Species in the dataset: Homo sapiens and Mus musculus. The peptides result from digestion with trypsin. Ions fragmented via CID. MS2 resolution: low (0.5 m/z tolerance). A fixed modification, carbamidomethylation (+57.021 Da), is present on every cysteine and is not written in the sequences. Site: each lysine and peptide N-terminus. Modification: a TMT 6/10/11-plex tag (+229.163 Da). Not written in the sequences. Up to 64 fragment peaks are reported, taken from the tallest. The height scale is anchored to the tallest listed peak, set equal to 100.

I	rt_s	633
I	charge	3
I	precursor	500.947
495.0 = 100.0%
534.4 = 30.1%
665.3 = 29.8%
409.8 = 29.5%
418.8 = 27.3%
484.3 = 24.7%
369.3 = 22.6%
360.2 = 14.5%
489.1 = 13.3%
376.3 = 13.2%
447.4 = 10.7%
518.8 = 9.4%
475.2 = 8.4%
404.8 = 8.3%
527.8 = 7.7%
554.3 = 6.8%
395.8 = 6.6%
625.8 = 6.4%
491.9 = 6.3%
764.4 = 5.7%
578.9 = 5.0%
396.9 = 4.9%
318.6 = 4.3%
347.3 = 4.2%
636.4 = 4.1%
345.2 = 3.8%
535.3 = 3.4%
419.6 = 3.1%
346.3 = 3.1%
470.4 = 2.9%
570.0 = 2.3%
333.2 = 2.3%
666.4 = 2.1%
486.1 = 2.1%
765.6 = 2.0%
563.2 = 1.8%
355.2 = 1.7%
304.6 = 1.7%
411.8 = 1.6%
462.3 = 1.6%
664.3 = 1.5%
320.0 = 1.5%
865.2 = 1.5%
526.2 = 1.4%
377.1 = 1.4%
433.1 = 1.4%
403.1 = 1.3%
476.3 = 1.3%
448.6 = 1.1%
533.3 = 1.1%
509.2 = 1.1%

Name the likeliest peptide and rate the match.
1. DGPHTVMSAK (very strong, 99%)

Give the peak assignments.
495.0 is prec-H2O^3, 534.4 is y3, 665.3 is y4, 409.8 is b6-H2O^2, 418.8 is b6^2, 484.3 is b7^2, 369.3 is b5^2, 360.2 is b5-H2O^2, 376.3 is y1, 447.4 is y2, 518.8 is b8-H2O^2, 475.2 is b7-H2O^2, 527.8 is b8^2, 764.4 is y5, 578.9 is y9^2, 318.6 is b4^2, 636.4 is b4, 345.2 is b1, 535.3 is y3 iso1, 333.2 is y4^2, 666.4 is y4 iso1, 765.6 is y5 iso1, 377.1 is y1 iso1

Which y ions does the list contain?
y1, y2, y3, y4, y5 and y9.

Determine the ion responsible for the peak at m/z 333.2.
m/z: 333.2 | Ion: y4^2 | Description: the last 4 residues (MSAK), charge 2+

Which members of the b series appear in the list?
b1, b4, b5, b6, b7 and b8.